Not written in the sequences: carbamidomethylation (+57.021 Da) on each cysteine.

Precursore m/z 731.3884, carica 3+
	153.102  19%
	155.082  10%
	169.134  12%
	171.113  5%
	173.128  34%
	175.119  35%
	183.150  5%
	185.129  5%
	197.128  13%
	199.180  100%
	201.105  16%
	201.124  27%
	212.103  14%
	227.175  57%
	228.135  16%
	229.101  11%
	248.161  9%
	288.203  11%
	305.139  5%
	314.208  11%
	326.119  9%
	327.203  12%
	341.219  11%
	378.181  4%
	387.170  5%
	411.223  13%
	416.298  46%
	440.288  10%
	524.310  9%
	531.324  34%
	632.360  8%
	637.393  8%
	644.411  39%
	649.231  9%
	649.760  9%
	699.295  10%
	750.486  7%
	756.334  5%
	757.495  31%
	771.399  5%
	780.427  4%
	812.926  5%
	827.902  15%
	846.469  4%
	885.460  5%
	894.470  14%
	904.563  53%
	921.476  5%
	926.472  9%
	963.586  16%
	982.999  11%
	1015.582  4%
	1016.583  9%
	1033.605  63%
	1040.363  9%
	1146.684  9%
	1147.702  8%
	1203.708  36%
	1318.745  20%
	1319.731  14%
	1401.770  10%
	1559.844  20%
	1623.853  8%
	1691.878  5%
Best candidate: ILNPMGTM(+15.99)DGIEFLIDKLR (65%); ILNPM(+15.99)GTMDGIEFLIDKLR (35%)
The peaks do not settle the modification site.
Measured neutral mass: 2191.143 Da
Fragment annotation (first sequence): 175.119 = y1, 288.203 = y2, 416.298 = y3, 531.324 = y4, 644.411 = y5, 757.495 = y6, 904.563 = y7, 1033.605 = y8, 1146.684 = y9, 1203.708 = y10, 1318.745 = y11, 1623.853 = y14, 926.472 = y16++, 227.175 = b2, 341.219 = b3, 1016.583 = y8-NH3, 1401.770 = y12-CH4SO, 1559.844 = y14-CH4SO, 894.470 = y16-CH4SO++, 199.180 = a2, 171.113 = internal-GI, 201.105 = internal-PM-CO, 212.103 = internal-NP, 228.135 = internal-LN, 229.101 = internal-PM, 387.170 = internal-PMGT, 649.231 = internal-PMGTM(+15.99)D

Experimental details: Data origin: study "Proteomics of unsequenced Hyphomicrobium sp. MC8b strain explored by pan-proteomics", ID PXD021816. Sample from Hyphomicrobium sp. MC8b. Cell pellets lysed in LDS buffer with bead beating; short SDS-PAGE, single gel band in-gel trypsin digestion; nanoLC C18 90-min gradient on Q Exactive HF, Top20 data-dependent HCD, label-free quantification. Experimental condition: strain: MC8b; material: cells; medium: mineral minimal medium; time: exponential phase; genome: PRJEB40967. Enzyme: trypsin. Measured on Q Exactive HF.